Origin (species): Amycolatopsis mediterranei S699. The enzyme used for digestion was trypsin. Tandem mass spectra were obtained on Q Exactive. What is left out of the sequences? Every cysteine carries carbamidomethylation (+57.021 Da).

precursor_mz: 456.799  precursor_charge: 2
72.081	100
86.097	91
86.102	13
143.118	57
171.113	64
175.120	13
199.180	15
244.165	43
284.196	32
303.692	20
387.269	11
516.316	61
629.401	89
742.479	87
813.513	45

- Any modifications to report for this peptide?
  No modification to report.

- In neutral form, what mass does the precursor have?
  First m/z − 1.00728, then × 2: 911.583 Da.

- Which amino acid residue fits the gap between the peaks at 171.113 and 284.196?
  Spacing 113.083 -> leucine or isoleucine (L/I), residue mass 113.084.

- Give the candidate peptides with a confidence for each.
  1. VALLELVR: 99%

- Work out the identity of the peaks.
  - imm V, 72.08
- imm L/I, 86.10
- a2, 143.12
- b2, 171.11
- y1, 175.12
- b3, 284.20
- y3, 387.27
- y4, 516.32
- y5, 629.40
- y6, 742.48
- y7, 813.51

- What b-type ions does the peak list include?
  b2 and b3.